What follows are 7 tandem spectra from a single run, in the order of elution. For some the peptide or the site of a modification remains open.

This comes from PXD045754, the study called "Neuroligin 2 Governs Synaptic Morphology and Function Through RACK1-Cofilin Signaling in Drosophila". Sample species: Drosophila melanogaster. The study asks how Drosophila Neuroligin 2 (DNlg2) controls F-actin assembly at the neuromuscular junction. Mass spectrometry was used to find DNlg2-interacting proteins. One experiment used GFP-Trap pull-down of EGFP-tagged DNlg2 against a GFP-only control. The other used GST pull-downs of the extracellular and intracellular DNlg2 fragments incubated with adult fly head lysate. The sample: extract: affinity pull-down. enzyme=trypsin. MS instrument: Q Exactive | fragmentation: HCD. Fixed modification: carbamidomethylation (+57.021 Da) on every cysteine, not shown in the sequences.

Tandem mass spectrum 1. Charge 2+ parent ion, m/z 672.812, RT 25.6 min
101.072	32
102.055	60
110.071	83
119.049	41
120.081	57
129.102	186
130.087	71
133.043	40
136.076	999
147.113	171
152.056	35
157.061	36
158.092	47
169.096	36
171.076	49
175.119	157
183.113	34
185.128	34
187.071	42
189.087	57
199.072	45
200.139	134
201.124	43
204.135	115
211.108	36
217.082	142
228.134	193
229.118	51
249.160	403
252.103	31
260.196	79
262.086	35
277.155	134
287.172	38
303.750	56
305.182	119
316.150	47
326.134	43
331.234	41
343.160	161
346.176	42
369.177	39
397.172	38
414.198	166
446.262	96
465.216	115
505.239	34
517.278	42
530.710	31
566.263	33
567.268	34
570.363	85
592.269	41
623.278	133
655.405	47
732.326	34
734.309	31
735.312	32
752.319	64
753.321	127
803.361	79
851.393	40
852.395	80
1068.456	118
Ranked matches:
1. LYSEVEGTCTGK with an M+1 precursor, 0.99
Theoretical neutral mass: 1342.6075 Da
Intensity explained: 62%
Taxon: Drosophila melanogaster
Fragment matches:
mz,ion
102.06,imm E
129.10,y1-H2O
130.09,y1-NH3
133.04,imm C(cam)
136.08,imm Y
147.11,y1
187.07,int EG
189.09,int SE-CO
199.07,int SE-H2O
201.12,int EV-CO
204.14,y2
211.11,int EV-H2O
217.08,int SE
229.12,int EV
249.16,a2
262.09,int TC
277.16,b2
287.17,y3-H2O
305.18,y3
316.15,int SEV
346.18,b3-H2O
465.22,y4
566.26,y5
567.27,y5 13C
623.28,y6
734.31,y7-H2O
735.31,y7-H2O 13C
752.32,y7
753.32,y7 13C
851.39,y8
852.40,y8 13C

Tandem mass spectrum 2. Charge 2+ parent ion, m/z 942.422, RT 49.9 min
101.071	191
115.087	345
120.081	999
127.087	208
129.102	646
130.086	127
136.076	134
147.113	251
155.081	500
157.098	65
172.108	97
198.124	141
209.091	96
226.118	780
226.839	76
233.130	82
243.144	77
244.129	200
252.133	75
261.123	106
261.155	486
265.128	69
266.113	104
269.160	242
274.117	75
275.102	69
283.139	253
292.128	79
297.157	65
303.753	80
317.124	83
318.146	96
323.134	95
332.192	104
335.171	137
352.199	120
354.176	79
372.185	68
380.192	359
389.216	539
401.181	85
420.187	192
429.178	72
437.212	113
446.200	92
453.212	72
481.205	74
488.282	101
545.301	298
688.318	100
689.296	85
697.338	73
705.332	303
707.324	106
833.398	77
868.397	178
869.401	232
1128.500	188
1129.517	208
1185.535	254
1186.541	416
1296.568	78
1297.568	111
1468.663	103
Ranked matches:
1. N[Deamidated]GFPGPQGPYYCGVGANK, 0.95
Theoretical neutral mass: 1882.8308 Da
Intensity explained: 55%
Fragment matches:
mz,ion
101.07,imm Q
120.08,imm F
129.10,y1-H2O
130.09,y1-NH3
136.08,imm Y
147.11,y1
243.14,y2-H2O
244.13,y2-NH3
252.13,int PGP
261.16,y2
283.14,int GPQ
292.13,a3
317.12,int CGV
318.15,int GPY
332.19,y3
372.19,y4-NH3
380.19,int PGPQ
389.22,y4
437.21,int PGPQG
446.20,int QGPY
481.21,int GPYY
488.28,y5
545.30,y6
705.33,y7
868.40,y8
1128.50,y10
1185.54,y11
1296.57,y12-NH3
1297.57,y12-NH3 13C

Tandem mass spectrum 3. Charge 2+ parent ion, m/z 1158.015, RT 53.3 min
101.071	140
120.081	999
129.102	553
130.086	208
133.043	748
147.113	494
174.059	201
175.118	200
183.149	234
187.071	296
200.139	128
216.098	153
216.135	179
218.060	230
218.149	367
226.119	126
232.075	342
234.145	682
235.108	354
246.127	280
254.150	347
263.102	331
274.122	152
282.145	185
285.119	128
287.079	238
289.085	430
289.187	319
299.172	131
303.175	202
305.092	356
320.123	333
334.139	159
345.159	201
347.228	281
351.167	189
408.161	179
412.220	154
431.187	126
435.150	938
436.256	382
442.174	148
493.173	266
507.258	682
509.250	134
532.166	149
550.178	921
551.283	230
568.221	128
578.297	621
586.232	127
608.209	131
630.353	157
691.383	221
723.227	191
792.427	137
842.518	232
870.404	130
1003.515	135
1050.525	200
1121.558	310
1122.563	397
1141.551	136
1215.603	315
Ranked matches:
1. EGICGSCAMNIGGTNTLACISK with an M+1 precursor, 0.35
2. EGICGSCAMNIGGTN[Deamidated]TLACISK, 0.30
3. EGICGSCAMN[Deamidated]IGGTNTLACISK, 0.20
Taxon: Drosophila melanogaster
Fragment matches (best match):
mz,ion
129.10,y1-H2O
130.09,y1-NH3
133.04,imm C(cam)
147.11,y1
187.07,b2
216.10,int GGT
216.14,y2-H2O
234.15,y2
282.15,b3-H2O
287.08,int CGS-H2O
305.09,int CGS
345.16,int LAC
347.23,y3
442.17,b4-H2O
507.26,y4
578.30,y5
586.23,b6-H2O
691.38,y6
792.43,y7
1121.56,y11
1122.56,y11 13C

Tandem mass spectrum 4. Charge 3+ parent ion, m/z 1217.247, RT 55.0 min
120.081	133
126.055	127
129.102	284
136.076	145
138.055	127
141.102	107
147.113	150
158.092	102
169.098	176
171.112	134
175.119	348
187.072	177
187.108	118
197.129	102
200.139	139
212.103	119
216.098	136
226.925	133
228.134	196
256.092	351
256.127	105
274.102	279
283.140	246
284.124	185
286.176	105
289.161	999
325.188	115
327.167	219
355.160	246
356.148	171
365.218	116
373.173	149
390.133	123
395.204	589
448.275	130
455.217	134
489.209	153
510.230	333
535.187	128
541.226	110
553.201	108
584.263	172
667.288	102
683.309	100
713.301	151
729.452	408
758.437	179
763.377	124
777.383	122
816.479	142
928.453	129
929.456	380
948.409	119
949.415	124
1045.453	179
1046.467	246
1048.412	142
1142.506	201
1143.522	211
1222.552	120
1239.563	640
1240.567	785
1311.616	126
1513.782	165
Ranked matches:
1. ADSVVAGTPANEEAAPEEVEEIKAPPPPPEDDGYR with an M+3 precursor, 0.85
Theoretical neutral mass: 3645.6958 Da
Intensity explained: 47%
Taxon: Drosophila melanogaster
Fragment matches:
mz,ion
136.08,imm Y
158.09,y1-NH3
175.12,y1
187.07,b2
228.13,int VAG
256.09,b3-H2O
256.13,int GTP
274.10,b3
283.14,int PAN
286.18,int SVV
327.17,int AGTP
355.16,b4-H2O
356.15,int PEE
373.17,b4
395.20,y3
455.22,int PEEV
510.23,y4
541.23,int PANEE
713.30,int PEEVEE
948.41,y8
949.42,y8 13C
1045.45,y9
1142.51,y10
1239.56,y11
1240.57,y11 13C

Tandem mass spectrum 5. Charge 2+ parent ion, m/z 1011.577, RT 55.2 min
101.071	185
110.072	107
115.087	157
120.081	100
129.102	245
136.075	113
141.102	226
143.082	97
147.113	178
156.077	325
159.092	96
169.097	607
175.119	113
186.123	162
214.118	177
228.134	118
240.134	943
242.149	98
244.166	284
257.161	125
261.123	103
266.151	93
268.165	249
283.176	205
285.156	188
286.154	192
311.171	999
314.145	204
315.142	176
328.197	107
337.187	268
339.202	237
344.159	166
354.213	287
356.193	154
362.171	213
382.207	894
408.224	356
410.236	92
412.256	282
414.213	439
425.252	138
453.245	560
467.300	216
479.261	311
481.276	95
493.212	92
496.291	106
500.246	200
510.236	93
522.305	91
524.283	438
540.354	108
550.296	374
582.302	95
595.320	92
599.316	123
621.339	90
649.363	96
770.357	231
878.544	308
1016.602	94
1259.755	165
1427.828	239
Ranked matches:
1. AAAPAAAAPAPAAAAPAVAKPAPK, 0.99
Theoretical neutral mass: 2021.1422 Da
Intensity explained: 62%
Taxon: Drosophila melanogaster
Fragment matches:
mz,ion
115.09,a2
129.10,y1-H2O
143.08,b2
147.11,y1
186.12,a3
214.12,b3
240.13,int AAP
242.15,int AVA
244.17,y2
266.15,int PAP
268.17,int PAV
283.18,a4
285.16,int AAAA
311.17,b4
337.19,int APAP
339.20,int APAV
354.21,a5
382.21,b5
408.22,int PAPAA
412.26,y4
425.25,a6
453.25,b6
467.30,int PAVAK
479.26,int PAAAAP
496.29,a7
524.28,b7
540.35,y5
595.32,b8
878.54,y9
1259.76,y14
1427.83,y16

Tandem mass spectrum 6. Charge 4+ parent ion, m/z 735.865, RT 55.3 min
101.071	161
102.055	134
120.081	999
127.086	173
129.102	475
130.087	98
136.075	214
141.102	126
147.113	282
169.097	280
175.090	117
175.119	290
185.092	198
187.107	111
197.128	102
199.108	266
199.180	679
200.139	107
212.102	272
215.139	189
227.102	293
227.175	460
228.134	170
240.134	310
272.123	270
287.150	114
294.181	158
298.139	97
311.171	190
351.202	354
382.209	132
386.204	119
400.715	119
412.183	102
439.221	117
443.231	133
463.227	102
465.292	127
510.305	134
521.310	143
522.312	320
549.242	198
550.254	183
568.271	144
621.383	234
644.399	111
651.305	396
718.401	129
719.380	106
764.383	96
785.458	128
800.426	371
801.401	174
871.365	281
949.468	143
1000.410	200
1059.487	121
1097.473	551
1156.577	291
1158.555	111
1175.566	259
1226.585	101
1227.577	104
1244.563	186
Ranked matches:
1. AMDGGADVKPAAAAPAAAAGVPEANITSGGSSR with an M+2 precursor, 0.90
Theoretical neutral mass: 2937.4250 Da
Intensity explained: 14%
Taxon: Drosophila melanogaster
Fragment matches:
mz,ion
102.06,imm E
175.09,a2
175.12,y1
463.23,y5
550.25,y6
651.31,y7
764.38,y8
949.47,y10
1175.57,y12
1226.59,b14
1227.58,b14 13C

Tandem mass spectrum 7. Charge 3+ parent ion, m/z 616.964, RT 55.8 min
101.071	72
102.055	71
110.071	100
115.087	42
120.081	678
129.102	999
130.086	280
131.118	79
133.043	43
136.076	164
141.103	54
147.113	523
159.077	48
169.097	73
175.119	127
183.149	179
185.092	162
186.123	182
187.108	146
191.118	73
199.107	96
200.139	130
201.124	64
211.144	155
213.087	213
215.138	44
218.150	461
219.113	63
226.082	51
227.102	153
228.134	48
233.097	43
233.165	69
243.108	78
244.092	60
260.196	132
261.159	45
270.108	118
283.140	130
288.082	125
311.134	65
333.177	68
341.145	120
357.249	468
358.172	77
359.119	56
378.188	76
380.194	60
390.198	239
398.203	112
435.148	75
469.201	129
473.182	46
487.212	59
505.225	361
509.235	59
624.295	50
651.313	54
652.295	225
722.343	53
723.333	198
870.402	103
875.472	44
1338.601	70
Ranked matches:
1. IPDGKPENQFAFN[Deamidated]GDAK, 0.99
Theoretical neutral mass: 1847.8690 Da
Intensity explained: 63%
Fragment matches:
mz,ion
101.07,imm Q
102.06,imm E
120.08,imm F
129.10,y1-H2O
130.09,y1-NH3
147.11,y1
183.15,a2
200.14,y2-H2O
201.12,y2-NH3
211.14,b2
218.15,y2
244.09,int GDA
270.11,int PDG
288.08,int N[Deamidated]GD
333.18,y3
341.15,int PEN
359.12,int N[Deamidated]GDA
390.20,y4
398.20,int PDGK
435.15,int FN[Deamidated]GD
469.20,int PENQ
487.21,y5-H2O
505.23,y5
624.30,int PDGKPE
652.30,y6
723.33,y7
870.40,y8
1338.60,y12